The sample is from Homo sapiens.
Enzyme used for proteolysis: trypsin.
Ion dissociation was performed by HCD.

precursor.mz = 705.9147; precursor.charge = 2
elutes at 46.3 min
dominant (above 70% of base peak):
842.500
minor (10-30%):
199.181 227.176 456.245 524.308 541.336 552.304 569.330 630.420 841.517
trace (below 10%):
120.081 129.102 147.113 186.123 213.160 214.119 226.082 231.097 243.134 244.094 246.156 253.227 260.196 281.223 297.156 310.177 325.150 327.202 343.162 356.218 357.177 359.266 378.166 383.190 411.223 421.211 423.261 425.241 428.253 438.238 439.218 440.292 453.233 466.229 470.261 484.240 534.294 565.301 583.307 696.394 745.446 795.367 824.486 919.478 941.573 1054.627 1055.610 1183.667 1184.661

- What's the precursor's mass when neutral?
  1409.815 Da, which is the difference m/z − 1.00728 multiplied by 2.

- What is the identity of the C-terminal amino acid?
  K, that is, lysine.

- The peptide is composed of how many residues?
  13 residues long.

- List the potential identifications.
  LLENVPN[Deamidated]GTLVIK (confidence 0.99)

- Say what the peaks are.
  y1-H2O 129.102, y1 147.113, int NV-CO 186.123, a2 199.181, int LV 213.160, int NV 214.119, int EN-H2O 226.082, b2 227.176, int LE 243.134, int EN 244.094, y2 260.196, int ENV-H2O 325.150, int ENV 343.162, b3 356.218, int LEN 357.177, y3 359.266, b4-NH3 453.233, int LENV 456.245, b4 470.261, int PN[Deamidated]GTL 484.240, a5 541.336, b5-NH3 552.304, b5 569.330, int PN[Deamidated]GTLV 583.307, y6 630.420, y7 745.446, y8-H2O 824.486, y8 842.500, y9 941.573, y10 1055.610, y11 1184.661

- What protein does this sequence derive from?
  Protocadherin alpha-4 (PCDHA4, Q9UN74), residues 251 to 263.

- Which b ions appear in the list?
  b2, b3, b4 and b5.

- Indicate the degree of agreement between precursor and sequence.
  Theory gives m/z 705.9138; the error is then +1.3 ppm.

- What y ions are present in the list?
  y1, y2, y3, y6, y7, y8, y9, y10 and y11.